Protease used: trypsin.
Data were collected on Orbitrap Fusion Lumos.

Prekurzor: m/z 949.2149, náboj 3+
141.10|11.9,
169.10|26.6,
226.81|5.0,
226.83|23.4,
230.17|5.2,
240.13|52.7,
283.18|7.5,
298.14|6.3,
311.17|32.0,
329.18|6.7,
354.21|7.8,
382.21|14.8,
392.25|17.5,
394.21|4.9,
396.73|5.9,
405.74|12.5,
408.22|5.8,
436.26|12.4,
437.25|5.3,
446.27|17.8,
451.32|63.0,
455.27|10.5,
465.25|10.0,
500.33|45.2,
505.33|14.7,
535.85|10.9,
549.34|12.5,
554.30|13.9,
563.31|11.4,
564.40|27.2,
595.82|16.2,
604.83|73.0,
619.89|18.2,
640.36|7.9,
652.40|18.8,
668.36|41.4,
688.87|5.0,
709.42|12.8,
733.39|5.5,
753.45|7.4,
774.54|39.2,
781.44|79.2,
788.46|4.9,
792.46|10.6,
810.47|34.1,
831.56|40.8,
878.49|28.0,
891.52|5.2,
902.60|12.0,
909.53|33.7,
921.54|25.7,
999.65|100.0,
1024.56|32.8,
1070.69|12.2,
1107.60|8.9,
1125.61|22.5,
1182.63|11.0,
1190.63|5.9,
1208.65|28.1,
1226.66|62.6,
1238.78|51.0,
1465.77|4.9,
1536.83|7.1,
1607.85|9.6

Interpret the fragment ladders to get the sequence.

The 3+ precursor ion, m/z 949.2149, has neutral mass 2844.623 Da.

y series | from C-terminus | start H2O + H+ (19.018):
y1 451.32: +432.30 = K(+304.21)
y2 564.40: +113.08 = L/I
y4 774.54: +210.14 = perhaps L/I + P (order unknown)
y5 831.56: +57.02 = G
y6 902.60: +71.04 = A
y7 999.65: +97.05 = P
y8 1070.69: +71.04 = A
y10 1238.78: +168.09 = perhaps A + P (order unknown)
Going from the last y ion to the whole peptide (MH+): 1606.85 = an unassigned stretch

The b ladder begins at 1.007 (a proton) and is read from the N-terminus:
b1 392.25: +391.24 = S with the terminal +304.21
b2 505.33: +113.08 = L/I
b3 652.40: +147.07 = F
b4 709.42: +57.02 = G
b5 810.47: +101.05 = T
b6 909.53: +99.06 = V
b7 1024.56: +115.03 = D
b8 1125.61: +101.05 = T
b9 1226.66: +101.05 = T
b? 1465.77: +239.11 = an unassigned stretch
b? 1607.85: +142.08 = a gap consistent with A + A

Reading, N- to C-terminus: [TMTpro]-SLFGTVDTT[239.11 Da][142.08 Da][168.09 Da]APAG[210.14 Da]LK[TMTpro] (unresolved stretches are given as masses). L is written for L/I.

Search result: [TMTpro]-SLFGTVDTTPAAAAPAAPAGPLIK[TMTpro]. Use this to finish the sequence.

239.11 = PAA (calculated 239.127)
142.08 = AA (calculated 142.074)
168.09 = PA (calculated 168.090)
210.14 = PL (calculated 210.137)
The whole peptide comes to 2844.625 Da, against 2844.623 measured.

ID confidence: 0.99
Peak identities: 451.32 (y1); 564.40 (y2); 774.54 (y4); 831.56 (y5); 902.60 (y6); 999.65 (y7); 500.33 (y7(2+)); 1070.69 (y8); 535.85 (y8(2+)); 1238.78 (y10); 619.89 (y10(2+)); 392.25 (b1); 505.33 (b2); 652.40 (b3); 709.42 (b4); 810.47 (b5); 909.53 (b6); 1024.56 (b7); 1125.61 (b8); 1226.66 (b9); 1465.77 (b12); 1536.83 (b13); 1607.85 (b14); 753.45 (y14-NH3(2+)); 792.46 (b5-H2O); 891.52 (b6-H2O); 1107.60 (b8-H2O); 1208.65 (b9-H2O); 141.10 (PA-CO internal); 169.10 (PA internal); 240.13 (PAA internal); 311.17 (PAAA internal); 382.21 (PAAAA internal); 408.22 (PAAPA internal); 436.26 (PAGPL internal); 465.25 (PAAPAG internal); 549.34 (PAGPLI internal)